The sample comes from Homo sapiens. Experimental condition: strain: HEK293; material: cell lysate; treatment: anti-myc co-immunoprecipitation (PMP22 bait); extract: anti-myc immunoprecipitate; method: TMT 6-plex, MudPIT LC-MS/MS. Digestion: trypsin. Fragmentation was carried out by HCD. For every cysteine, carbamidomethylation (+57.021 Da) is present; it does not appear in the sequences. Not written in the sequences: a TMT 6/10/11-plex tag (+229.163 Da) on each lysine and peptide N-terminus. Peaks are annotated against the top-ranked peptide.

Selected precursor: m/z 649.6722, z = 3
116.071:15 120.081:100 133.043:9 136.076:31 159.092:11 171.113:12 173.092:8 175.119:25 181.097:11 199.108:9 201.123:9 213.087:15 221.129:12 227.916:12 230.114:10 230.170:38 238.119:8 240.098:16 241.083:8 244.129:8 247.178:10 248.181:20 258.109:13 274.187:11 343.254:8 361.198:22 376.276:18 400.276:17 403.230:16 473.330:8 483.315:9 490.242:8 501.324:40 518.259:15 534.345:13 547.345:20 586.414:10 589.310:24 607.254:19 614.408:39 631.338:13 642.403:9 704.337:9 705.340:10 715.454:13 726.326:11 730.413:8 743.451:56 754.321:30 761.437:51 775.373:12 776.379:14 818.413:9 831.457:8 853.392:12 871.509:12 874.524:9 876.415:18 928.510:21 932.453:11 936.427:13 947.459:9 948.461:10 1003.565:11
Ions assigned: 159.09 -> imm W, 175.12 -> y1+, 230.17 -> whole tag, 244.13 -> int ATA, 343.25 -> b1+, 361.20 -> y2+, 400.28 -> b2+, 473.33 -> a3+, 483.32 -> b3-H2O+, 490.24 -> y3+, 501.32 -> b3+, 586.41 -> a4+, 589.31 -> y4+, 614.41 -> b4+, 704.34 -> y5+, 715.45 -> a5+, 743.45 -> b5+, 775.37 -> y6+, 871.51 -> b6+, 876.42 -> y7+, 947.46 -> y8+, 948.46 -> y8+ isotope
Ranked matches: {"LGTLEQEATADVEWR": "99%"}
Mods: only the fixed ones | Calculated mass: 1945.9948 Da | Intensity explained: 37% | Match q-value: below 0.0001 | Protein's organism: Homo sapiens | Precursor neutral mass: 1945.995 Da | Order not fixed by the main ion series: none